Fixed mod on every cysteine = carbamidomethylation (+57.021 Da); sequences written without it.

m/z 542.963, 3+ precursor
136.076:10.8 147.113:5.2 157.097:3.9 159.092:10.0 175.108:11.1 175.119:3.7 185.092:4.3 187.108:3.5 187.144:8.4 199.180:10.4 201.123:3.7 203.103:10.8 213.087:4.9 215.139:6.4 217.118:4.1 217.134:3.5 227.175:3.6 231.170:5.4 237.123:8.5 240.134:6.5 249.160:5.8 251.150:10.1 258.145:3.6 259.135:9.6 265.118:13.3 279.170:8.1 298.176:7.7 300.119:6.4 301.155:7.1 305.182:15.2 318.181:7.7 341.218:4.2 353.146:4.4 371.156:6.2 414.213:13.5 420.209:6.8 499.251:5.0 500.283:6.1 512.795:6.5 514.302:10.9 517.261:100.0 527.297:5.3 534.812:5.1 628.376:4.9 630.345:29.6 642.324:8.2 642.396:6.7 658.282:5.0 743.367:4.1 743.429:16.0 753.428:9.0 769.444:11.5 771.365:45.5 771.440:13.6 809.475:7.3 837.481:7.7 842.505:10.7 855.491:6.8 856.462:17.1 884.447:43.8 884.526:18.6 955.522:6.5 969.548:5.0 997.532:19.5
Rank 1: IHYIDELLIPDSAK
Certainty: 99%
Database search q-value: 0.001; Organism: Homo sapiens; Precursor neutral mass: 1625.867 Da; Order not shown by the fragments: I1-H2, S12-A13
Matched peaks: 147.113: y(1), 305.182: y(3), 420.209: y(4), 517.261: y(5), 259.135: y(5)²⁺, 630.345: y(6), 743.429: y(7), 251.150: b(2), 414.213: b(3), 527.297: b(4), 642.324: b(5), 771.365: b(6), 884.447: b(7), 997.532: b(8), 201.123: y(2)-NH3, 499.251: y(5)-H2O, 743.367: a(6), 185.092: int. PD-CO, 199.180: int. LL-CO, 213.087: int. PD, 227.175: int. LL, 300.119: int. PDS, 371.156: int. PDSA, 136.076: Imm-Y

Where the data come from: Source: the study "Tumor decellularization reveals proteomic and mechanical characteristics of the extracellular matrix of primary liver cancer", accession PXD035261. The sample derives from Homo sapiens. Cleavage enzyme: trypsin. Data were collected with HCD fragmentation on Orbitrap Fusion Lumos.